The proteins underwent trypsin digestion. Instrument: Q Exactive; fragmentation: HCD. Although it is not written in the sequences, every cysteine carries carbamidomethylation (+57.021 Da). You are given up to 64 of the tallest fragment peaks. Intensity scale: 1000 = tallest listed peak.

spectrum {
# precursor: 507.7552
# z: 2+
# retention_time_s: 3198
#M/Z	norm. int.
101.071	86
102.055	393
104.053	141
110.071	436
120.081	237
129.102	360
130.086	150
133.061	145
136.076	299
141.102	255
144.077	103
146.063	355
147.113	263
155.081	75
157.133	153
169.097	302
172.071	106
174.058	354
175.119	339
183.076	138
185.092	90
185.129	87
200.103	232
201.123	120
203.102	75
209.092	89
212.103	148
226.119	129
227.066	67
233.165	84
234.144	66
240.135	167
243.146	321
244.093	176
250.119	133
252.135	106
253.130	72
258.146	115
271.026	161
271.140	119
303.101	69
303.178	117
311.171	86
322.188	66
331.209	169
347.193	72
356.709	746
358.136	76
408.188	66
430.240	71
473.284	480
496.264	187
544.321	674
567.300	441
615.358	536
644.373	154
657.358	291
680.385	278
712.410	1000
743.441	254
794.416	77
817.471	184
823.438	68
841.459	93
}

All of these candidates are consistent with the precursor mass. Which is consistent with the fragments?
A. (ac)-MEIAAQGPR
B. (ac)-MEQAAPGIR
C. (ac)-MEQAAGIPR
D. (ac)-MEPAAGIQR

D. Ion types: b and y; matched: 6 for A, 6 for B, 6 for C and 10 for D.

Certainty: confident, 99%
Peak labels:
712.410 y7
356.709 y7++
544.321 y5
615.358 y6
473.284 y4
102.055 imm. E
146.063 a1
174.058 b1
175.119 y1
200.103 int. AAG
240.135 int. PAA
104.053 imm. M
303.178 y2
841.459 y8
101.071 imm. Q
303.101 b2
823.438 y8-H2O